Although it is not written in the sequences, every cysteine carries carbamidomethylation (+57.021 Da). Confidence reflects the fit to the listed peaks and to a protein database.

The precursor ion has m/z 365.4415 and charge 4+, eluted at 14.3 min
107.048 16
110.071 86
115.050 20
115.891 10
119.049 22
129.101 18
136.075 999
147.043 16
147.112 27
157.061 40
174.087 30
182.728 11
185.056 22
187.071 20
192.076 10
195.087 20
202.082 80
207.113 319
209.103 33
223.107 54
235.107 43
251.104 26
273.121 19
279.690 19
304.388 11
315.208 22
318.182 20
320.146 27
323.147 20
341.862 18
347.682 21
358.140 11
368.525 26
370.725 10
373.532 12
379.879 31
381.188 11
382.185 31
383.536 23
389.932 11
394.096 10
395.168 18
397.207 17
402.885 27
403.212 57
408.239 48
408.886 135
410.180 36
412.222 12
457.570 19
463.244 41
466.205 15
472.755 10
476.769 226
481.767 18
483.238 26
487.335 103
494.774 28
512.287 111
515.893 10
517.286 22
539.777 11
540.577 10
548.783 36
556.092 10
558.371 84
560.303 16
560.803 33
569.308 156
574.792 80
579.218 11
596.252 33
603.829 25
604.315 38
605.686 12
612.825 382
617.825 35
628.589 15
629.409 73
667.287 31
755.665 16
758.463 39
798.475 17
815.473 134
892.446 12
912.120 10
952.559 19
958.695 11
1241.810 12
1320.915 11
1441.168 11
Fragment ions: 110.071 imm H | 129.101 y1-H2O+ | 136.075 imm Y | 147.112 y1+ | 174.087 internal SN-CO | 187.071 internal GE | 195.087 internal HG | 202.082 internal SN | 207.113 a2+ | 209.103 internal AH | 223.107 internal YS-CO | 235.107 b2+ | 251.104 internal YS | 273.121 internal SNA | 279.690 y5++ | 315.208 y6++ | 318.182 y9+++ | 323.147 internal NAH | 341.862 y10+++ | 347.682 y13++++ | 370.725 y7-H2O++ | 379.879 y11+++ | 395.168 internal AHGE | 408.239 y8++ | 408.886 y12+++ | 410.180 internal SNAH | 463.244 y13+++ | 476.769 y9++ | 487.335 y4+ | 512.287 y10++ | 558.371 y5+ | 560.303 y11-H2O++ | 569.308 y11++ | 604.315 y12-NH3++ | 612.825 y12++ | 629.409 y6+ | 815.473 y8+
Suggested sequence: AYSNAHGEAAARLK
Match confidence: 99%
Molecular formula: C62H99N21O20; Bond coverage: 10 of 13; Protein: Nesprin-2 (SYNE2, Q8WXH0); Protein positions: 5389-5402; Residues the ladder does not order: G7-E8, A11-L13

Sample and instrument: Origin (species): Homo sapiens. The peptides come from proteins digested with trypsin. Peptides were fragmented with HCD.